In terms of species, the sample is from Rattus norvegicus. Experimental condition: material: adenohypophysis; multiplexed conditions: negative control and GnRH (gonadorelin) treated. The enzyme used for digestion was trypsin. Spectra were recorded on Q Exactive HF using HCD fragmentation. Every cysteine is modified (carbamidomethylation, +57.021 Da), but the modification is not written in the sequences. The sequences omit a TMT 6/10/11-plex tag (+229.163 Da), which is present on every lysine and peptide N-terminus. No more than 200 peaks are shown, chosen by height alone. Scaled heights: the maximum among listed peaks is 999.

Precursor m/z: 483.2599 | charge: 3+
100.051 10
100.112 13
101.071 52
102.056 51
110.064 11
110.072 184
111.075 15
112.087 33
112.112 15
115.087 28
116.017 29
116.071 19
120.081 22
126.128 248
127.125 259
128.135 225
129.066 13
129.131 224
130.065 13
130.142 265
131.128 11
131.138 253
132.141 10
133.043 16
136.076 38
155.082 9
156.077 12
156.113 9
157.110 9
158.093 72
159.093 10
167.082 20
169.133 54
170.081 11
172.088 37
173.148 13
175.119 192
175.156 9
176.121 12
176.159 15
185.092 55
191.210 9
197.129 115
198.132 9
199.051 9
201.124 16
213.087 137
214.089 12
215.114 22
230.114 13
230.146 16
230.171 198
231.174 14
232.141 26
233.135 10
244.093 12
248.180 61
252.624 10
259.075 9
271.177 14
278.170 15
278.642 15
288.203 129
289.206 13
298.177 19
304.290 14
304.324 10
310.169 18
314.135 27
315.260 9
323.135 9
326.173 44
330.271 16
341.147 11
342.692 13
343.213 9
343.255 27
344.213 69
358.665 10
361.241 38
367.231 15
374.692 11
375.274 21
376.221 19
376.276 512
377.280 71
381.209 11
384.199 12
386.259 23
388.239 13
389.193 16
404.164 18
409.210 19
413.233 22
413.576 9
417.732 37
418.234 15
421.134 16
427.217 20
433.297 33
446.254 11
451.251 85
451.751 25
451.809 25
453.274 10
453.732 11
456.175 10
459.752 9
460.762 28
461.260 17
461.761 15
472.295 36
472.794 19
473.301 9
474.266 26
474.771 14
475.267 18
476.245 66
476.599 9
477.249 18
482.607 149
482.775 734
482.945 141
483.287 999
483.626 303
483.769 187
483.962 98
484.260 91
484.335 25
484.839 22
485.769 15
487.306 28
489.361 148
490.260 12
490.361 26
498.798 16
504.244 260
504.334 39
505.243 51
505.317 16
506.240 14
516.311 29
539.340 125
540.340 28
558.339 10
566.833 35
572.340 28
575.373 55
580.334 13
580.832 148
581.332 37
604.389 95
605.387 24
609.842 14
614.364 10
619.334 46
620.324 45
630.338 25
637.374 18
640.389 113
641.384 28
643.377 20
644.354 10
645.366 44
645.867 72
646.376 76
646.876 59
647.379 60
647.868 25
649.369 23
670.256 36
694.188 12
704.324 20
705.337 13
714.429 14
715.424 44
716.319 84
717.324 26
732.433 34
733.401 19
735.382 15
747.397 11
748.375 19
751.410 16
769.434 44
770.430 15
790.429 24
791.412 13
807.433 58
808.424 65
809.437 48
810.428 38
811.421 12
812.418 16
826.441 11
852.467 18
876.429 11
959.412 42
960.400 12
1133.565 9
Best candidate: NCPDQDLK, probability 99%
Mods: only the fixed ones
Chemical formula: C55[13C]8H104N14[15N]2O20S
Monoisotopic mass: 1446.7543 Da
Error: +2.5 ppm
Explained intensity: 31%
Backbone bonds with an ion: 6 of 7
Protein match: Calcium-dependent secretion activator 1 (Cadps, Q62717)
Position in protein: 500-507
Residues the ladder does not order: P3-D4
Ion assignments: y1 at 376.276 | tag reporter at 130.142 | b2 at 504.244 | tag reporter at 127.125 | tag reporter at 131.138 | tag reporter at 126.128 | tag reporter at 128.135 | tag reporter at 129.131 | whole tag at 230.171 | y2 at 489.361 | y3 at 604.389 | b4 at 716.319 | y1 13C at 377.280 | b1 at 344.213 | a2 at 476.245 | immonium Q at 101.071 | b2 13C at 505.243 | y4-NH3 at 715.424 | b6 at 959.412 | b4 13C at 717.324 | y2 13C at 490.361 | a2 13C at 477.249 | immonium C(cam) at 133.043 | y4-H2O at 714.429 | whole tag 13C at 231.174 | PDQ internal at 341.147 | PDQD internal at 456.175 | tag reporter 13C at 132.141